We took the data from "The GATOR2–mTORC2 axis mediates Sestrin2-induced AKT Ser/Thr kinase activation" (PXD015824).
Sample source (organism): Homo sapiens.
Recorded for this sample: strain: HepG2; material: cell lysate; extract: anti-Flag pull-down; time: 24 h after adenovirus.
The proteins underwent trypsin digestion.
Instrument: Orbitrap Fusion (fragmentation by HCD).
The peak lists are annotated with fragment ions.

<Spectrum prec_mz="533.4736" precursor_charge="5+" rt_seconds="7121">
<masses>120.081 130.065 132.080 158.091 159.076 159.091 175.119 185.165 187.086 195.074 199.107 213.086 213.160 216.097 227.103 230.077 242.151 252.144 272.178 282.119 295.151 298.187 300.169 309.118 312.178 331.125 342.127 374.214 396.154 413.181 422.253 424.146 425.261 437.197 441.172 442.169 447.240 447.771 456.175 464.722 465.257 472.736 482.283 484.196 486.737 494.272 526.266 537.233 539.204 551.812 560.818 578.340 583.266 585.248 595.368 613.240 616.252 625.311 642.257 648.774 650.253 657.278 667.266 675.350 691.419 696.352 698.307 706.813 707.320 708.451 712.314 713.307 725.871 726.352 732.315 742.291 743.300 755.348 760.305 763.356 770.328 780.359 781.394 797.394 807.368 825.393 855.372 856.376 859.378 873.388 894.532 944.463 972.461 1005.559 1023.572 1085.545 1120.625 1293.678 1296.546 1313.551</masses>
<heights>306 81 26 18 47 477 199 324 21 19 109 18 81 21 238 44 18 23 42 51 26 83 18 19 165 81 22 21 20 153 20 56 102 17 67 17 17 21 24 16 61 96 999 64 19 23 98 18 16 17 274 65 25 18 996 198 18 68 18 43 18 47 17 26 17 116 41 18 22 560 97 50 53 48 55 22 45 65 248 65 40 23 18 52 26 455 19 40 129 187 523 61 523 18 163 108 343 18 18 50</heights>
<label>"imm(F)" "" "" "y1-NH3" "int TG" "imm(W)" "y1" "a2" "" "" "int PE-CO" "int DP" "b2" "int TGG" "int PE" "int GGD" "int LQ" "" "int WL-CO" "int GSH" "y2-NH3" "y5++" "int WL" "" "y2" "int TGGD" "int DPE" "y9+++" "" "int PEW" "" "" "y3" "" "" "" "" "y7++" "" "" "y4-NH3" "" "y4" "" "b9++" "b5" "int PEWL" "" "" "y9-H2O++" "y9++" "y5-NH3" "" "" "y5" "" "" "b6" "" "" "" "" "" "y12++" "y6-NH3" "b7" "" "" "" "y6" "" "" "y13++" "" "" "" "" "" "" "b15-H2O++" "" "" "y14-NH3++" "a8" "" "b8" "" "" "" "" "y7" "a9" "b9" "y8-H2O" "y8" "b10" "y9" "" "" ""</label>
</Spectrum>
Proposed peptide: LVGSHMAEFLQTGGDPEWLLGLHR
Match probability: 99%
Next best: nothing close
Modified residues: none | Calculated mass: 2662.3326 Da | Mass error: -0.4 ppm | Matched intensity: 78% | Backbone bonds with an ion: 18 of 23 | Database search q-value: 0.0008 | Taxon: Homo sapiens | Measured neutral mass: 2662.332 Da | Order taken from the database: L1-V2, G3-H5, G13-D15